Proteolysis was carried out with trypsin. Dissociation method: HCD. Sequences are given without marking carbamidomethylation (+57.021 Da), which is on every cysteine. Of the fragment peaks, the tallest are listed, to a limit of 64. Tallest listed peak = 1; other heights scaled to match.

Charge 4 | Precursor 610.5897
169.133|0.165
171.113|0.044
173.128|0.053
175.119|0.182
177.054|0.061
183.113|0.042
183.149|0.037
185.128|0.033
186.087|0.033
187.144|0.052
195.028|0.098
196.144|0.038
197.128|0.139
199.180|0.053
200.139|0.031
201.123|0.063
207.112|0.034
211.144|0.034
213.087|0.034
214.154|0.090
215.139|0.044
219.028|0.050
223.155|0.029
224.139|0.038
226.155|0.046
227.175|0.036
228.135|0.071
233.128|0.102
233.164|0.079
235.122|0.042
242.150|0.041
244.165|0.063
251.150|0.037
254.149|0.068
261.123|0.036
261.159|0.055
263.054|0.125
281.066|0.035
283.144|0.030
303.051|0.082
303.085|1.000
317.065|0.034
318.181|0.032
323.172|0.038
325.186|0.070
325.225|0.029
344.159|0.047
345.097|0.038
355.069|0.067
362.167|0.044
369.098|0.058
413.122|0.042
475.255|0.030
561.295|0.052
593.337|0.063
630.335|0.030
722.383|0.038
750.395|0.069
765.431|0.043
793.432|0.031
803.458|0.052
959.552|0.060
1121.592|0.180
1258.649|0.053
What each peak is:
ion	m/z
y1 +R	175.12
y5	593.34
y6 +E	722.38
y10	1121.59
y10²⁺	561.30
y11 +H	1258.65
y14²⁺ +TLL	793.43
b3 +VGP	254.15
a3	226.16
Peptide call: VGPVQLPYTLLHPSSKEGLTFR
Probability correct: 0.90
Formula: C113H179N29O31 | Calculated mass: 2438.3322 Da | Share of listed intensity explained: 15% | Backbone bonds with an ion: 7 of 21 | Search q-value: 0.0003 | Measured neutral mass: 2438.330 Da | Stretches of unproven order: V1-P3, V4-Y8, T9-L11, P13-K16, G18-F21